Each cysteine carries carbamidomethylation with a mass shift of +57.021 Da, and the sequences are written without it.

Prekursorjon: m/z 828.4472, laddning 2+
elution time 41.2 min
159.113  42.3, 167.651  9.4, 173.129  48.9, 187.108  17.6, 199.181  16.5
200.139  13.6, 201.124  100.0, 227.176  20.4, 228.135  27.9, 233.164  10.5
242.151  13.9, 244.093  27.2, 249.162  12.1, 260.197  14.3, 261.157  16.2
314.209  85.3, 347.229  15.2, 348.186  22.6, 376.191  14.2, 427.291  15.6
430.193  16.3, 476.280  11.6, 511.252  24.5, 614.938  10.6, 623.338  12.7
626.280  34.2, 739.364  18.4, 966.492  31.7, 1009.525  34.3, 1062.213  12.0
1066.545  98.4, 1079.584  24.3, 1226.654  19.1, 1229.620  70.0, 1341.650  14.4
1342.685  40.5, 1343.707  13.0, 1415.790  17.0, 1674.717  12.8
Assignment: SLILYGGTDIFESIK
Probability correct: 99%
Runners-up: n/a
Modified residues: none
Calculated mass: 1654.8818 Da
Precursor error: -1.2 ppm
Intensity explained: 55%
Marked peaks: a2 = 173.129, int LI-CO = 199.181, b2 = 201.124, int LI = 227.176, y2 = 260.197, b3 = 314.209, y3 = 347.229, b4 = 427.291, y4 = 476.280, y5 = 623.338, y9 = 1009.525, y10 = 1066.545, y11 = 1229.620, y12 = 1342.685
Probably co-isolated: SVQDFLNLIDYSNK (2+, m/z 828.42): b2 = 187.108, y2 = 261.157, y3 = 348.186, b4 = 430.193, y4 = 511.252, y5 = 626.280, y6 = 739.364, y8 = 966.492

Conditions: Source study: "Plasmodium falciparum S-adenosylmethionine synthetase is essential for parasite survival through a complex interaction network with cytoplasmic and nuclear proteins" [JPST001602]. Sample details: organism: Plasmodium falciparum; strain: NF54; extract: streptavidin pull-down of biotinylated proteins; method: nanoLC-MS/MS Orbitrap Exploris 480 DDA positive mode. Protein cleavage by trypsin. Fragmentation type: HCD.